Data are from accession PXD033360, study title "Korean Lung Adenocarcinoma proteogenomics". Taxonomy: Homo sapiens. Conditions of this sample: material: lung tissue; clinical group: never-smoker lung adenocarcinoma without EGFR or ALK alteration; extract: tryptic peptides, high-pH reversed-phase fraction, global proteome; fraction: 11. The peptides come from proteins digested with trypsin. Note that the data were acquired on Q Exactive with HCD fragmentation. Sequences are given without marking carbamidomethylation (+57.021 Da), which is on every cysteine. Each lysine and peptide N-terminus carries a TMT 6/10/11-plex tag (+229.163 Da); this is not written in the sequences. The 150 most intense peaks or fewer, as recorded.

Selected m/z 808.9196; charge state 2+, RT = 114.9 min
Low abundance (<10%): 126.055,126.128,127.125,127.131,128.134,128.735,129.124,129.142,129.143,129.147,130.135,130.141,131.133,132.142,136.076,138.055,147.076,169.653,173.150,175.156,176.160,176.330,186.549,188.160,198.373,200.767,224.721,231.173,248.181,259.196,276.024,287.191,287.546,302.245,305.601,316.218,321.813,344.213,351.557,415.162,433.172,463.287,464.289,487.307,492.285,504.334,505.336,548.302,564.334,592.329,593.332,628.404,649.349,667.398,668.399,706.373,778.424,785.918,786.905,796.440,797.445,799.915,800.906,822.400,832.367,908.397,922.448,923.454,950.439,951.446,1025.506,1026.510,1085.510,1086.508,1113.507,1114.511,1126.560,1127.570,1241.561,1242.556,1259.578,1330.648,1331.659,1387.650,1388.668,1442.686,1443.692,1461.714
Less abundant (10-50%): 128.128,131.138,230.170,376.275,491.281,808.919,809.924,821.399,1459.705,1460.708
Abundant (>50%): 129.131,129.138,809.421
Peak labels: reporter ion (126.128), reporter ion (127.125), reporter ion (127.131), reporter ion (128.128), reporter ion (128.134), reporter ion (129.124), reporter ion (129.131), reporter ion (129.138), reporter ion (129.142), reporter ion (129.143), reporter ion (130.135), reporter ion (130.141), reporter ion (131.133), reporter ion (131.138), reporter ion M+1 (132.142), Y immonium (136.076), whole tag (230.170), whole tag M+1 (231.173), a1 (259.196), b1 (287.191), a2 (316.218), b2 (344.213), y1 (376.275), a3 (463.287), a3 M+1 (464.289), y2-NH3 (487.307), b3 (491.281), b3 M+1 (492.285), y2 (504.334), y2 M+1 (505.336), a4 (564.334), b4 (592.329), b4 M+1 (593.332), b5 (649.349), y3 (667.398), y3 M+1 (668.399), b6 (706.373), y4-H2O (778.424), y4 (796.440), y4 M+1 (797.445), precursor-H2O^2 (799.915), precursor^2 (808.919), precursor^2 M+1 (809.421), precursor^2 M+2 (809.924), b7 (821.399), b7 M+1 (822.400), a8 (922.448), a8 M+1 (923.454), b8 (950.439), b8 M+1 (951.446), y7 (1025.506), y7 M+1 (1026.510), a9 (1085.510), a9 M+1 (1086.508), b9 (1113.507), b9 M+1 (1114.511), y8 (1126.560), y8 M+1 (1127.570), b10 (1241.561), b10 M+1 (1242.556), y10 (1330.648), y10 M+1 (1331.659)
Peptide: GGFTGGDEYQK
Match probability: 99%
Mods: only the fixed ones
Formula: C66[13C]8H111N15[15N]2O23
Calculated monoisotopic mass: 1615.8248 Da
Share of listed intensity explained: 83%
Backbone bonds with an ion: 10 of 10
Protein's organism: Homo sapiens